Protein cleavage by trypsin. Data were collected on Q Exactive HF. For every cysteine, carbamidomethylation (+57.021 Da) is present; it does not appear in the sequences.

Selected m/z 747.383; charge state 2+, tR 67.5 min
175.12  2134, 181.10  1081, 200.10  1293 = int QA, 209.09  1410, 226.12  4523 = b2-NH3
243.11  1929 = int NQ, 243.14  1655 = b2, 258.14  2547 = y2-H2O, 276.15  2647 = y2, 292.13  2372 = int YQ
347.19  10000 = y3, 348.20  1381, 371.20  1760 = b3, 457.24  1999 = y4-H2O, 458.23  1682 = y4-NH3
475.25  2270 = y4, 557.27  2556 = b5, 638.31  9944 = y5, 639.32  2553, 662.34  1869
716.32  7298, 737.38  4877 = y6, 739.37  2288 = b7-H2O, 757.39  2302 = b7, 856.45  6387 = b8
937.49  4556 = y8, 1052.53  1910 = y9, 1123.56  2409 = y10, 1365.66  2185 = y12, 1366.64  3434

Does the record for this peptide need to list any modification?
Negative.

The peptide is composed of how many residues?
Its length is 13 residues.

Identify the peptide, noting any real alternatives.
KNQADSLVYQAEK [confident, 99%]

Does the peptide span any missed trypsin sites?
The missed-cleavage count is 1, with no cut after K1.